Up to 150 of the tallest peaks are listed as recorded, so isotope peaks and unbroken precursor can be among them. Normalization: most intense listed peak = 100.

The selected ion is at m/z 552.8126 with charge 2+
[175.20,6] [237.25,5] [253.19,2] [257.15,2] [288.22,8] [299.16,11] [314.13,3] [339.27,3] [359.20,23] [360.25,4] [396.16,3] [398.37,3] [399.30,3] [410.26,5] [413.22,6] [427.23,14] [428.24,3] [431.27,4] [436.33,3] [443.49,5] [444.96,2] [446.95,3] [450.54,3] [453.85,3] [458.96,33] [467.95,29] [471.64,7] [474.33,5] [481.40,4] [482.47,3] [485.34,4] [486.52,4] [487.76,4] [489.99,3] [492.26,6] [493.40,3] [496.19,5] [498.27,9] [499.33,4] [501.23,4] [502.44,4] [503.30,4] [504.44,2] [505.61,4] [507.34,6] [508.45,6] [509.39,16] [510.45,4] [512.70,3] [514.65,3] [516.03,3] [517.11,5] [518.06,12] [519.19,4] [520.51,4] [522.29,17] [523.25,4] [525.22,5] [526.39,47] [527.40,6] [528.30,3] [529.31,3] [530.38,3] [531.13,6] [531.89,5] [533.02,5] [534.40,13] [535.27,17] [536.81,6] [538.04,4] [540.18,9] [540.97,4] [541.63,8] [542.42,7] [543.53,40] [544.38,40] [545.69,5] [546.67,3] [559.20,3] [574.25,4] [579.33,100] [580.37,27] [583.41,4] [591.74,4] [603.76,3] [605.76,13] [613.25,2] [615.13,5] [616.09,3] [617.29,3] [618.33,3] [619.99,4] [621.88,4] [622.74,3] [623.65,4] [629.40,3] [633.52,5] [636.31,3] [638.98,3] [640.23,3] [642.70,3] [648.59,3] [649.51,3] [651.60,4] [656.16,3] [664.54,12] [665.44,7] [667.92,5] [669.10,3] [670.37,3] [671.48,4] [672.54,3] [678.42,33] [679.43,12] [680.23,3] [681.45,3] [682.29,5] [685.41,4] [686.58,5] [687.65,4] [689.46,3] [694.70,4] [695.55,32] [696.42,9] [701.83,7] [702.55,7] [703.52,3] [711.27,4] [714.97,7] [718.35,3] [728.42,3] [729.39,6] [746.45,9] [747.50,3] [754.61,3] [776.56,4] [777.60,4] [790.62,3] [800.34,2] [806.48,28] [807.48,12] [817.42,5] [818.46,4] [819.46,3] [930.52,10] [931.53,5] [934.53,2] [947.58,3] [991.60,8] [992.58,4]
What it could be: {"IGQQVGYAIR": "confident"}
PTMs: none | Chemical formula: C49H81N15O14 | Error: +1.7 ppm | Bond coverage: 8 of 9 | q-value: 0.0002 | Species: Chlamydomonas reinhardtii
Interpreted peaks:
* 579.33 = y5
* 526.39 = b5
* 543.53 = parent-H2O++
* 678.42 = y6
* 467.95 = y8++
* 806.48 = y7
* 580.37 = y5 isotope
* 359.20 = y3
* 522.29 = y4
* 427.23 = b4
* 807.48 = y7 isotope
* 679.43 = y6 isotope
* 299.16 = b3
* 930.52 = b9
* 498.27 = a5
* 746.45 = b7
* 288.22 = y2
* 527.40 = b5 isotope
* 729.39 = b7-NH3
* 175.20 = y1
* 817.42 = b8
* 931.53 = b9 isotope
* 410.26 = b4-NH3
* 523.25 = y4 isotope
* 583.41 = b6
* 360.25 = y3 isotope
* 747.50 = b7 isotope
* 428.24 = b4 isotope
* 728.42 = b7-H2O
* 934.53 = y8

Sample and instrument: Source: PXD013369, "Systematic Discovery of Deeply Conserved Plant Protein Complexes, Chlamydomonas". In terms of species, the sample is from Chlamydomonas reinhardtii. Sample conditions: run type: fraction series; strain: UTEX 2337 (cell wall-less); material: whole cells; extract: nuclear extract (CelLytic PN kit); method: size exclusion fractionation (BioSep-SEC-s4000), Orbitrap Fusion; fraction: 27. The digestion used trypsin. Fragments were measured at unit resolution, so match them within 0.5 m/z.